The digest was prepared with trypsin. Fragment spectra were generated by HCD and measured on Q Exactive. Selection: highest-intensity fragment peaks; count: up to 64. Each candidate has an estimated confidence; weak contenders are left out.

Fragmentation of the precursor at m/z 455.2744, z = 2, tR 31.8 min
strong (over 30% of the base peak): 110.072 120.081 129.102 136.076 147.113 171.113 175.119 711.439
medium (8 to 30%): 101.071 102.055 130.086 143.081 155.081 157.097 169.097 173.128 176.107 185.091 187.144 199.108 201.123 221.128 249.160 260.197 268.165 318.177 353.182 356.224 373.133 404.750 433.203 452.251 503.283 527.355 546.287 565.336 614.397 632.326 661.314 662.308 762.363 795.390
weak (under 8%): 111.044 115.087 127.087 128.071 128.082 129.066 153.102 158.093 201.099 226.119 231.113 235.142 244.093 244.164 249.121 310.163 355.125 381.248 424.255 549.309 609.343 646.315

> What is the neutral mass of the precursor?
First m/z − 1.00728, then × 2: 908.534 Da.

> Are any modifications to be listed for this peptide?
No modifications to list.

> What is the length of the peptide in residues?
9 residues in total.

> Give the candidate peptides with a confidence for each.
- TPPSPAVIK (prob. 99%)

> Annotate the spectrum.
129.102 [y1-18], 130.086 [y1-17], 147.113 [y1], 171.113 [a2], 199.108 [b2], 260.197 [y2], 268.165 [a3], 353.182 [int. PSPA], 356.224 [y7(2+)], 381.248 [int. PAVI], 404.750 [y8(2+)], 452.251 [int. PSPAV], 527.355 [y5], 565.336 [int. PSPAVI], 711.439 [y7]

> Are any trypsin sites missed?
No.

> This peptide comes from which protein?
Ubiquitin carboxyl-terminal hydrolase 36 (scny, Q9VRP5), residues 782 to 790.